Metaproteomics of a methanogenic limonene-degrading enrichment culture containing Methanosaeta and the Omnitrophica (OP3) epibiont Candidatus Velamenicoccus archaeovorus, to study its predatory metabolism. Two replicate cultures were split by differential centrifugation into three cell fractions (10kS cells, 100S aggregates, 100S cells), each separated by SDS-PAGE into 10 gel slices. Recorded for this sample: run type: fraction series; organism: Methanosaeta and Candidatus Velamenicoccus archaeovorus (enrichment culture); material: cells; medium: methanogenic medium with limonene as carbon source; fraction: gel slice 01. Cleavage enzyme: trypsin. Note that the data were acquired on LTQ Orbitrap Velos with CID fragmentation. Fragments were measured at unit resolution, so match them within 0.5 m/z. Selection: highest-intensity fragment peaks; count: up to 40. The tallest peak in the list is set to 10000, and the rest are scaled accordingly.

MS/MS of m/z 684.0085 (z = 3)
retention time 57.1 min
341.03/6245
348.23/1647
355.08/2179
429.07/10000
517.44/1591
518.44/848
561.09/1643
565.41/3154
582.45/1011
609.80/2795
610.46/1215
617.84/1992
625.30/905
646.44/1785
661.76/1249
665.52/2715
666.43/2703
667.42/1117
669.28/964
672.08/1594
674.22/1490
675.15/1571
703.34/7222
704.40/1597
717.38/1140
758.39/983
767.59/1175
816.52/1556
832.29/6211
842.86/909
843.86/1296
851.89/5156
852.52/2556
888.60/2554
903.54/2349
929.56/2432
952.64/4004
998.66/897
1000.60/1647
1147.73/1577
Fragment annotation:
517.44  y4
646.44  y5 +E
703.34  y6 +G
903.54  y8 +AE
617.84  y11^2 +ISM
851.89  y16^2
348.23  b3 +YAI
717.38  b7
816.52  b8 +V
929.56  b9 +I
1147.73  b11 +SM
609.80  b12^2 +A
767.59  b15^2 +EGE
888.60  b17^2 +EI
952.64  b18^2 +Q
565.41  b11-H2O^2
665.52  b13-H2O^2
758.39  b15-H2O^2
832.29  y7 or b16^2
704.40  y6 isotope
Call: YAIPQGSVISMAEGEEIQK - 99%
PTMs: none; Calculated mass: 2049.0089 Da; Precursor error: -2.5 ppm; Intensity explained: 56%; Backbone bonds with an ion: 11 of 18; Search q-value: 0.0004; Neutral mass: 2049.004 Da; Residues whose order the peaks leave open: Y1-I3, P4-S7, S10-M11, E16-I17